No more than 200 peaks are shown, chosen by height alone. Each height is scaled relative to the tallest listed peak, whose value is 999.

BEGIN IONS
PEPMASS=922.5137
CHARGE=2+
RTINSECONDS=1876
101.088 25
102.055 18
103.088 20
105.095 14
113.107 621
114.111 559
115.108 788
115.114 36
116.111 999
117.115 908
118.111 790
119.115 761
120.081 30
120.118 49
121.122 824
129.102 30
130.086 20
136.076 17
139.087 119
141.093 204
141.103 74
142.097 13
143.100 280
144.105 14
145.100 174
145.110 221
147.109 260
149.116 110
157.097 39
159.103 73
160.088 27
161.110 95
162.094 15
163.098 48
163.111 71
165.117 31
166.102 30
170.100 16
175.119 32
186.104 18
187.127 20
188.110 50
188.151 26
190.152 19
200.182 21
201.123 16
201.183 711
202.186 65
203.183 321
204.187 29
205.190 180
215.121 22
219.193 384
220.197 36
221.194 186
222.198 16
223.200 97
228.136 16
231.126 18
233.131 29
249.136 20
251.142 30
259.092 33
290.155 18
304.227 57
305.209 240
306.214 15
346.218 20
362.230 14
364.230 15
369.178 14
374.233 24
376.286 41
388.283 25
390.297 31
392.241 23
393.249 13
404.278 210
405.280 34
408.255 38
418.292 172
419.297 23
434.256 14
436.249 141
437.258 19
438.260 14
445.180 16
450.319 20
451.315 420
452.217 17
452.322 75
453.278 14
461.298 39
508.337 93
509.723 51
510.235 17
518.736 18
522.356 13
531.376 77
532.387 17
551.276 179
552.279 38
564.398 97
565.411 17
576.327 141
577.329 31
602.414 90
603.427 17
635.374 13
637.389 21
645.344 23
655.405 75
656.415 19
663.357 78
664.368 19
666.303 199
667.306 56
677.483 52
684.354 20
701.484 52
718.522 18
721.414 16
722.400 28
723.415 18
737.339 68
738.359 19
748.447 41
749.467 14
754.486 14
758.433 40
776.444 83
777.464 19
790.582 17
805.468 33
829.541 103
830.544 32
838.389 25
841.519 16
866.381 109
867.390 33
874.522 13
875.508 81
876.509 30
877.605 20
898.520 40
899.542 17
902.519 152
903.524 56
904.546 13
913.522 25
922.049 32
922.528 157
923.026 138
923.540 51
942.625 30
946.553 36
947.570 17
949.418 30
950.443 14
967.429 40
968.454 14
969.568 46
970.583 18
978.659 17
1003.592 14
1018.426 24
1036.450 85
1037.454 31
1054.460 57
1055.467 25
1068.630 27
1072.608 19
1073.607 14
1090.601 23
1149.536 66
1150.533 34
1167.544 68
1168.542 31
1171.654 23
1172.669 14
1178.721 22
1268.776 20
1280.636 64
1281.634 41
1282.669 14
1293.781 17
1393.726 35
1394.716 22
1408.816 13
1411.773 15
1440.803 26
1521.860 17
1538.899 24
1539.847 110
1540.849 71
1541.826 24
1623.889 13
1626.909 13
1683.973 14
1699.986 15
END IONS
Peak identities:
113.11 reporter ion
114.11 reporter ion
115.11 reporter ion
115.11 reporter ion
116.11 reporter ion
117.12 reporter ion
118.11 reporter ion
119.12 reporter ion
120.12 reporter ion
121.12 reporter ion
305.21 whole tag
306.21 whole tag 13C
408.26 a1
436.25 b1
451.32 y1
452.32 y1 13C
551.28 b2
552.28 b2 13C
564.40 y2
666.30 b3
667.31 b3 13C
677.48 y3
737.34 b4
838.39 a5
866.38 b5
867.39 b5 13C
877.61 y5
949.42 b6-H2O
967.43 b6
1036.45 b7-H2O
1037.45 b7-H2O 13C
1054.46 b7
1055.47 b7 13C
1149.54 b8-H2O
1150.53 b8-H2O 13C
1167.54 b8
1168.54 b8 13C
1178.72 y8
1280.64 b9
1281.63 b9 13C
Rank 1: [iTRAQ8plex]-MDDAQ[Deamidated]TSLLLK[iTRAQ8plex]
Probability correct: 0.99
Other contenders: none in contention
Chemical formula: C66[13C]14H138N18[15N]2O26S | Error: -5.1 ppm | Protein: YlqD protein (MAE_58860, B0JJ00) | Protein positions: 1-11 | Taxon: Microcystis aeruginosa | Measured neutral mass: 1843.013 Da

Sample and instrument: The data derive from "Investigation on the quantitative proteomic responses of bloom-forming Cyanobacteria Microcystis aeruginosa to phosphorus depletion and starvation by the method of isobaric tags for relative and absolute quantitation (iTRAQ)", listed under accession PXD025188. Source species: Microcystis aeruginosa. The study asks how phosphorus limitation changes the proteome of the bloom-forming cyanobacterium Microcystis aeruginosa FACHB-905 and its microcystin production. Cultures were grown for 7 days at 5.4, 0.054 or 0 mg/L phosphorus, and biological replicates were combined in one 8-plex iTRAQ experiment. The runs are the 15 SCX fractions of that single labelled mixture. Sample conditions: strain: FACHB-905; material: cells; medium: BG-11 with varied phosphorus; time: 7 days; mixed conditions: phosphorus 5.4 mg/L (2 replicates), 0.054 mg/L (3 replicates), 0 mg/L (3 replicates); fraction: SCX fraction 5. Digestion was done with trypsin. Instrument: Q Exactive HF (fragmentation by HCD).